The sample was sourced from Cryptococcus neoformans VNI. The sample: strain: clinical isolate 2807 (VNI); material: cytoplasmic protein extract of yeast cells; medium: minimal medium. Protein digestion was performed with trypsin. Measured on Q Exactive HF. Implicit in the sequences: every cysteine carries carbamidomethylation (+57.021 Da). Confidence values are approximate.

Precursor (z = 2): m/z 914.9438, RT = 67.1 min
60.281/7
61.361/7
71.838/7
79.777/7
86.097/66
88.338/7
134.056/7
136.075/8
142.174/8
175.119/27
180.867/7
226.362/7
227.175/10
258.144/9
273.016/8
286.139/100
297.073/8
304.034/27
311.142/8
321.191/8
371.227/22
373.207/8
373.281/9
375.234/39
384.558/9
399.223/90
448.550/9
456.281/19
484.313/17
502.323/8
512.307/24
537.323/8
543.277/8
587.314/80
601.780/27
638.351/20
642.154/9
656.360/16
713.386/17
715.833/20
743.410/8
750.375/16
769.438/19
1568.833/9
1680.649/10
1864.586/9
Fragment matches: {"y1": 175.12, "y3": 375.23, "y5": 587.31, "y6": 750.38, "y11++": 601.78, "y13++": 715.83, "b3": 286.14, "b4": 399.22, "b5": 512.31, "a3": 258.14, "a4": 371.23, "a5": 484.31, "II internal": 227.18, "immonium L/I": 86.10, "immonium Y": 136.08}
Call: GDIIIDGGNSHYPDSIR
P(correct): 99%
Competing matches: none close
Formula: C78H121N23O28
Intensity explained: 64%
Cleavages seen: 8 of 16
Source protein: 6-phosphogluconate dehydrogenase, decarboxylating (CNAG_07561, J9VI11)
Measured neutral mass: 1827.873 Da
Residues the ladder does not order: G1-I3, G7-H11, P13-D14, S15-I16